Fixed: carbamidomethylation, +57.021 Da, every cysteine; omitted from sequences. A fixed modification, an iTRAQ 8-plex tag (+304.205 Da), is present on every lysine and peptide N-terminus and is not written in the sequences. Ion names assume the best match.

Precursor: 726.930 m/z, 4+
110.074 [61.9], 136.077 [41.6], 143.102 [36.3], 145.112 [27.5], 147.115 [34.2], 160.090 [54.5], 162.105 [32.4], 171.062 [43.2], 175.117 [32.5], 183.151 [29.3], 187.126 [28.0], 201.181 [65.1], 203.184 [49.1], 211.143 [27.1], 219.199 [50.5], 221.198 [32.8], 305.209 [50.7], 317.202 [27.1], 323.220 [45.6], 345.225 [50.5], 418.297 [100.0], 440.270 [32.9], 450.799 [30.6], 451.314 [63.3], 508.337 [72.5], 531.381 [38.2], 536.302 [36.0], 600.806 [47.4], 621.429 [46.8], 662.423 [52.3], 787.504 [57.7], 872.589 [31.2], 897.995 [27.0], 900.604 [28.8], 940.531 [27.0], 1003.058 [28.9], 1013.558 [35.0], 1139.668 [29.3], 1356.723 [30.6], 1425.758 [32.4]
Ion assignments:
175.117 y1+
897.995 y18++
1003.058 y20++
787.504 b4+
900.604 b5+
450.799 b5++
940.531 y8-NH3+
872.589 a5+
305.209 intact tag
First choice: RINVLPLGSGAIAGNPLGVDRELLR
Confidence: low, 60%
Runners-up: none found

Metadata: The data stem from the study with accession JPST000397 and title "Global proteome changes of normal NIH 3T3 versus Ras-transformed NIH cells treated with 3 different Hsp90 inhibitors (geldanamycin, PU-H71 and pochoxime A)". Origin (species): Mus musculus. Sample conditions: material: cultured fibroblast cells; time: 24 h treatment; medium: DMEM with 10% fetal bovine serum; mixed in run: normal NIH-3T3 and Ras-transformed NIH-3T3 cells treated with vehicle (DMSO), geldanamycin, PU-H71 or pochoxime A. The sample was digested using trypsin. The experiment used TripleTOF 5600 as its mass spectrometer.